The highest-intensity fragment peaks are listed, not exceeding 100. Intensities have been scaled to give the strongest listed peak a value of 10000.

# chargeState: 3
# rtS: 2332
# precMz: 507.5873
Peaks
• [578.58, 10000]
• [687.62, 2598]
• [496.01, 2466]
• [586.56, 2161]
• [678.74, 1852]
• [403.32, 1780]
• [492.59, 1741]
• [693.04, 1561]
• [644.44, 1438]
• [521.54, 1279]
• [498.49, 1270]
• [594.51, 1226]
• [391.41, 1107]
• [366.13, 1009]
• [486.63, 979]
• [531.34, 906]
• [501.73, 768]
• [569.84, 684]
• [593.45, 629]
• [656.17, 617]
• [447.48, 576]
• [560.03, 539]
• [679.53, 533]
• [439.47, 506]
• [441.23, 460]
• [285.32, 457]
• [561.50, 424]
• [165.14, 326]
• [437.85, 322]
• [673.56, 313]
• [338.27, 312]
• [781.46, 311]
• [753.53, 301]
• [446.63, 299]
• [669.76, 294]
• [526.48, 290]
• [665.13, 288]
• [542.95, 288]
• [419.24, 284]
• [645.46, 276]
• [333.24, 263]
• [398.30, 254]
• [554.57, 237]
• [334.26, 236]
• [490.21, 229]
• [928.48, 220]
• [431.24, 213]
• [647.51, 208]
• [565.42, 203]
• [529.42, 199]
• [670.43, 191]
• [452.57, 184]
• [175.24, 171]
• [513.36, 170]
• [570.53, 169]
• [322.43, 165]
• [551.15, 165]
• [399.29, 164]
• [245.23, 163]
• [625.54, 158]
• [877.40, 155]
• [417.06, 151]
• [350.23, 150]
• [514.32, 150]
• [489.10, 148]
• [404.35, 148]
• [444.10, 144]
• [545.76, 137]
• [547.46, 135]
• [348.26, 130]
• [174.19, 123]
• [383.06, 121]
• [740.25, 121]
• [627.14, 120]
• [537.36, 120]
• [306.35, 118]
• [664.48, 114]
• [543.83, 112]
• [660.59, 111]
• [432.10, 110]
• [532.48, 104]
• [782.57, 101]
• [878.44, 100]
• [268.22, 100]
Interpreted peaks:
y3	403.32
y4	531.34
y5	644.44
y6	781.46
y6^2	391.41
y7	928.48
y8^2	521.54
y9^2	578.58
y10^2	687.62
b2	366.13
b4	593.45
b6^2	439.47
b7^2	496.01
b8^2	560.03
a2	338.27
y3 13C	404.35
y4 13C	532.48
y5 13C	645.46
y6 13C	782.57
Peptide: FW[Dioxidation]NIFHLQPMR [uncertain, 45%]; else FW[Dioxidation]NLFHLQPMR [uncertain, 45%]
The I/L forms fit the peaks equally well.
Precursor neutral mass: 1519.740 Da

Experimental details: Origin (species): Arabidopsis thaliana. Recombinant protein incubated with ATP, separated by SDS-PAGE, in-gel tryptic digestion, LC-MS/MS on an LTQ Orbitrap. Experimental condition: material: recombinant phototropin2 protein; genotype: kinase-dead Phot2 (Phot2-DN). The protease used was trypsin. Acquisition details: instrument LTQ Orbitrap, fragmentation CID. Fragment tolerance: 0.5 m/z.